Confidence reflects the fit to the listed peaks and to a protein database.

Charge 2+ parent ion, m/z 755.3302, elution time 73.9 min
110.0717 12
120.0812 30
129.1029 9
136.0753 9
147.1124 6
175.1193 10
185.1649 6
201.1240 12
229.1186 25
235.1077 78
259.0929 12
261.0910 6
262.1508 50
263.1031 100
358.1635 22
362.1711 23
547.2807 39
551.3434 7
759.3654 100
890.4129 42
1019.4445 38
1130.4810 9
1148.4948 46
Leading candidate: DFVEEMPDGLDSR
Probability correct: 99%
PTMs: none
Molecular formula: C63H96N16O25S
Mass error: +0.3 ppm
Backbone bonds with an ion: 8 of 12
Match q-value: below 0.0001
Neutral mass: 1508.646 Da
Residues the ladder does not order: D1-F2, P7-D8, G9-D11
Annotation: [(175.1193, "y1"), (262.1508, "y2"), (547.2807, "y5"), (759.3654, "y7"), (890.4129, "y8"), (1019.4445, "y9"), (1148.4948, "y10"), (263.1031, "b2"), (362.1711, "b3"), (1130.4810, "y10-H2O"), (235.1077, "a2"), (201.1240, "int(VE-CO)"), (229.1186, "int(VE)"), (259.0929, "int(EE)"), (261.0910, "int(EM)"), (358.1635, "int(VEE)"), (120.0812, "imm. F")]

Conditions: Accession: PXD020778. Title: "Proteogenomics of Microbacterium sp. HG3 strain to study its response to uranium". The sample originates from Microbacterium sp. Sample conditions: strain: HG3. Protease: trypsin. MS instrument: Q Exactive HF.